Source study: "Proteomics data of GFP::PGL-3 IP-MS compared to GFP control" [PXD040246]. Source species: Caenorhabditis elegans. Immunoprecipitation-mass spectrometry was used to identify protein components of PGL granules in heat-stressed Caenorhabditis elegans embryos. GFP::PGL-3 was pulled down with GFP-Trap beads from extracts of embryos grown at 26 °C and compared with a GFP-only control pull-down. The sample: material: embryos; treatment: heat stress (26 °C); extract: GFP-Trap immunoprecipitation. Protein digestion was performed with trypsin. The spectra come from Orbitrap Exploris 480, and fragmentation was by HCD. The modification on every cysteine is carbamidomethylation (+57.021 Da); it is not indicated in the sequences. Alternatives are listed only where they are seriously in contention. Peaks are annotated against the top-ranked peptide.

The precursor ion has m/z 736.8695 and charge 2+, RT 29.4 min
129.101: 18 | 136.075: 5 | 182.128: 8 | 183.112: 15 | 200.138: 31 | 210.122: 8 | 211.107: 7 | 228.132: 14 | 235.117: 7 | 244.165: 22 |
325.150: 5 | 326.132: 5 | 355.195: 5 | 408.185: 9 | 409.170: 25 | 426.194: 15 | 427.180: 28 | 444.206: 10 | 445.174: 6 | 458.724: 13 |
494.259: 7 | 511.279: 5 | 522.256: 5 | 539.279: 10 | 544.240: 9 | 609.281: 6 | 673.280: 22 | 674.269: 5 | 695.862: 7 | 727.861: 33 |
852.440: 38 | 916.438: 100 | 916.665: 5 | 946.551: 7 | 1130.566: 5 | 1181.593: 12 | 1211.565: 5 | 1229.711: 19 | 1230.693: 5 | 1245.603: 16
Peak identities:
129.101,y1-H2O
200.138,a2
210.122,b2-H2O
211.107,b2-NH3
228.132,b2
244.165,y2
325.150,b3-H2O
326.132,b3-NH3
355.195,y3-H2O
426.194,b4-H2O
427.180,b4-NH3
444.206,b4
445.174,int PEM[Oxidation]A
458.724,y8++
539.279,b5-H2O
544.240,int PEM[Oxidation]AV
673.280,int PEM[Oxidation]AVE
727.861,prec-H2O++
852.440,y8-CH4SO
916.438,y8
1130.566,y10
1181.593,y11-CH4SO
1211.565,b11-H2O
1245.603,y11
Best match: QVDTIPEM[Oxidation]AVEPK, 0.90
Modified residues: oxidation on M8
Mass error: +1.1 ppm
Explained intensity: 76%
Cleavages seen: 5 of 12
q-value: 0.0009
Protein's organism: Caenorhabditis elegans
Measured neutral mass: 1471.724 Da